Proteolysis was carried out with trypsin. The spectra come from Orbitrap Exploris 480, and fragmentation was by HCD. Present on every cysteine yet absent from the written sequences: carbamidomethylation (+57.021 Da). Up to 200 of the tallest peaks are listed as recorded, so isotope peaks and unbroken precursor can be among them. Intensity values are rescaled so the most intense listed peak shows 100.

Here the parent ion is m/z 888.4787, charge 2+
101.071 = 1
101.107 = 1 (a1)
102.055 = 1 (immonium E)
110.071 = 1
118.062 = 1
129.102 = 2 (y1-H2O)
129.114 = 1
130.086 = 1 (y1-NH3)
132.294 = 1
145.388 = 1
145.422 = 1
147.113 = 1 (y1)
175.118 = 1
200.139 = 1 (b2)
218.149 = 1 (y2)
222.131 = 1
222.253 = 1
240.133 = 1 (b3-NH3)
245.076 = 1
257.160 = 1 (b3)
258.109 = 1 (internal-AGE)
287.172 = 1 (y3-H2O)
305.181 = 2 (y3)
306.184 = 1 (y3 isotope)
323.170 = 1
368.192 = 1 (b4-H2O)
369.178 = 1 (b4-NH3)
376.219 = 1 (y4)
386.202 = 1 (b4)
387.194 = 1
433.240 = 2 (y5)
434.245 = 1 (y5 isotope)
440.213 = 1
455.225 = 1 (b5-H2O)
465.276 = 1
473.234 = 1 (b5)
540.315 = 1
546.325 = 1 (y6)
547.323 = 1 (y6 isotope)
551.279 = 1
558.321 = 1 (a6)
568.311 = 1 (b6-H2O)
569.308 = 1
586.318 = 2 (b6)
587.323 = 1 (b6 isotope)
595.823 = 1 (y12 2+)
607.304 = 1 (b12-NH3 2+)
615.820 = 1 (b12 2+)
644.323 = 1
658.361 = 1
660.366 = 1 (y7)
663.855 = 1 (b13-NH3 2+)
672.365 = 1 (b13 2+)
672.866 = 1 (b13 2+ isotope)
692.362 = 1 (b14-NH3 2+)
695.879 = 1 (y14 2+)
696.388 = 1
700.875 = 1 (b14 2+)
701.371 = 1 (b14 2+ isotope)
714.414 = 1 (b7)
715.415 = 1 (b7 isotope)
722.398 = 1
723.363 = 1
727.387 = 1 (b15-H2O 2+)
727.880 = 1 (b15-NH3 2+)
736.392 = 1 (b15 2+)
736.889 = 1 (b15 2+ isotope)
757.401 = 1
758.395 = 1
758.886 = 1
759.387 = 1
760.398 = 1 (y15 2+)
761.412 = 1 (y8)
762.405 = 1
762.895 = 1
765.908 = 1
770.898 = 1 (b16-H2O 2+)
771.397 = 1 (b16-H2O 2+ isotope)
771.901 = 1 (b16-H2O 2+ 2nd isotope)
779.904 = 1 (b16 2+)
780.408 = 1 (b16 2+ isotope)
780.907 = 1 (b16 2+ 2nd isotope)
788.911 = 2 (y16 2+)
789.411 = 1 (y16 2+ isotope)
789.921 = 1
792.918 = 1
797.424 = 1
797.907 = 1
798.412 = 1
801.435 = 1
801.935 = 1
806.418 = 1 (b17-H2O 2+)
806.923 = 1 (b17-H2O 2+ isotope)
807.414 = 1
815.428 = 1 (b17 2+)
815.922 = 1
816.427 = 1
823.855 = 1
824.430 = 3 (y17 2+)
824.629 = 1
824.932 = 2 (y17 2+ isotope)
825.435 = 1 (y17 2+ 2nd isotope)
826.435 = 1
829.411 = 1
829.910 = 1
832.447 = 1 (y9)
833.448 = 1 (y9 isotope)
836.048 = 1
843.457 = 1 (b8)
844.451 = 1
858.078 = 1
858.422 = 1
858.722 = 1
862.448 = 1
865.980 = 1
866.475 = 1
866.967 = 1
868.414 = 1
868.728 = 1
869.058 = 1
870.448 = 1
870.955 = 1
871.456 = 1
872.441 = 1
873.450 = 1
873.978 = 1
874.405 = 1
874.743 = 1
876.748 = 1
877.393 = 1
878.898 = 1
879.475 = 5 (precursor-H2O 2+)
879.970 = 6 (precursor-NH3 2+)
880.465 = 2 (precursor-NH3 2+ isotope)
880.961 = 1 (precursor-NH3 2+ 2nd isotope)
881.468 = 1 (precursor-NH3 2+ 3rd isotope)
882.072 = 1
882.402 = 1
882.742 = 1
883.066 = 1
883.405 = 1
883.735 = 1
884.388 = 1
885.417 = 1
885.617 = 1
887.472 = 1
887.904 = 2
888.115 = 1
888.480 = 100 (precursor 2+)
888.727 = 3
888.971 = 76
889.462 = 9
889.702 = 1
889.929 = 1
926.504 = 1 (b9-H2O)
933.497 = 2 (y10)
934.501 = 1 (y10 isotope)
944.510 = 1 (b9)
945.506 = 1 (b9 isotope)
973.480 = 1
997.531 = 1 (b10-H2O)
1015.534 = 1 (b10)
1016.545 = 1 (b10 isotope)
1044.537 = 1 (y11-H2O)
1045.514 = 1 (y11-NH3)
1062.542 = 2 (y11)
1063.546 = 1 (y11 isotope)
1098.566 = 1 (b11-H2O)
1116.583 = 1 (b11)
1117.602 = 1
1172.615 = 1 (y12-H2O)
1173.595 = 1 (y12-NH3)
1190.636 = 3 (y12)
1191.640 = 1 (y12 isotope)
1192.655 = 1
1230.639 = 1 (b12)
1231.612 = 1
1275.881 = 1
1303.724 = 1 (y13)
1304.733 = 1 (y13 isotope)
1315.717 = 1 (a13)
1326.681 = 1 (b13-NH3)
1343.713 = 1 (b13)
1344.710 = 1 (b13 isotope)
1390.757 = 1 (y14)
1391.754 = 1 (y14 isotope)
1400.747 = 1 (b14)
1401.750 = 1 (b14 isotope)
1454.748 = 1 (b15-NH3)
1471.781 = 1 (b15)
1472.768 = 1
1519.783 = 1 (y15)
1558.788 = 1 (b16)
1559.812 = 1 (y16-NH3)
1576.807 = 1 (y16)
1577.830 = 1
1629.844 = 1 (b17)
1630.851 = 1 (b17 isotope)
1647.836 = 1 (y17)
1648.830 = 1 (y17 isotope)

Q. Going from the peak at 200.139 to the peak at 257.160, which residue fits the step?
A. The gap is 57.021, which matches glycine (G), residue mass 57.021.

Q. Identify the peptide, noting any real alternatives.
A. KAGESIKETATNIGASAK - 0.99